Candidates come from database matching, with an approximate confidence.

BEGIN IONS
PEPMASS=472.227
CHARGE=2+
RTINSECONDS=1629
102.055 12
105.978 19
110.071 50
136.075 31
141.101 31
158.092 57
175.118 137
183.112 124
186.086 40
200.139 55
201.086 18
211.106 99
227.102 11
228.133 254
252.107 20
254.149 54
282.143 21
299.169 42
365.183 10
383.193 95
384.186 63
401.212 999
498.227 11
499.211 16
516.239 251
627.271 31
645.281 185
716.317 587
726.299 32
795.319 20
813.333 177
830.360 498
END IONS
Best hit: INAEDPER [confident]
Calculated monoisotopic mass: 942.4407 Da
Matched intensity: 88%
Cleavages seen: 6 of 7
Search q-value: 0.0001
Observed mass: 942.439 Da
Order taken from the database: P6-E7
Marked peaks:
102.06,immonium E
158.09,y1-NH3
175.12,y1
186.09,int. NA
200.14,a2
201.09,int. AE
211.11,b2-NH3
227.10,int. PE
228.13,b2
282.14,b3-NH3
299.17,b3
384.19,y3-NH3
401.21,y3
498.23,y4-H2O
499.21,y4-NH3
516.24,y4
627.27,y5-H2O
645.28,y5
716.32,y6
813.33,y7-NH3
830.36,y7

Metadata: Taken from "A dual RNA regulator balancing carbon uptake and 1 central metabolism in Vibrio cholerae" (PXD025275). Sample from Vibrio cholerae O1 biovar El Tor str. N16961. The sample: material: cell lysate immunoprecipitate; genotype: wild type with SPA-tagged vcdP over-expression plasmid; treatment: anti-FLAG pull-down; medium: LB; time: mid-log phase. Proteins were cut into peptides with trypsin. Instrument and fragmentation method: Q Exactive Plus, HCD.